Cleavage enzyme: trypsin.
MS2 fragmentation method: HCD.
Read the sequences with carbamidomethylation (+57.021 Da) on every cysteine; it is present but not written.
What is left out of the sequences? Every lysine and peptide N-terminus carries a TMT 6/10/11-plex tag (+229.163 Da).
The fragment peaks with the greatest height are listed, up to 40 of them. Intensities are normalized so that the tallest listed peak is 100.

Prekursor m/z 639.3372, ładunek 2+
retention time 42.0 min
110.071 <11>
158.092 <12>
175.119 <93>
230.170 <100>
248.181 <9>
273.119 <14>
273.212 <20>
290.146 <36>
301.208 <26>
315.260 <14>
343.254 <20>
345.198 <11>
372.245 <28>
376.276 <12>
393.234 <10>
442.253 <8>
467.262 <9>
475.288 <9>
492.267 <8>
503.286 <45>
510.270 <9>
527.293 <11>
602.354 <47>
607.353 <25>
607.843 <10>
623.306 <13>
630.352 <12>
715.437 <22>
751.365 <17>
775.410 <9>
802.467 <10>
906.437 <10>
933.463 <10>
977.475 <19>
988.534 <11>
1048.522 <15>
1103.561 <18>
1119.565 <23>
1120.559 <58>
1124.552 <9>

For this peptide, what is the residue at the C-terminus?
Arginine (R)

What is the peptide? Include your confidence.
1. AAMVLSGEDR	99%

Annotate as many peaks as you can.
175.119: y1, 290.146: y2, 906.437: y8, 977.475: y9, 301.208: b1, 372.245: b2, 503.286: b3, 602.354: b4, 715.437: b5, 802.467: b6, 988.534: b8, 1103.561: b9, 158.092: y1-NH3, 273.119: y2-NH3, 273.212: a1, 475.288: a3, 230.170: intact tag

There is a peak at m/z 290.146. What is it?
The peak at m/z 290.146 belongs to y2, i.e. the last 2 residues (DR), charge 1+.

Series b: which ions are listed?
b1, b2, b3, b4, b5, b6, b8 and b9.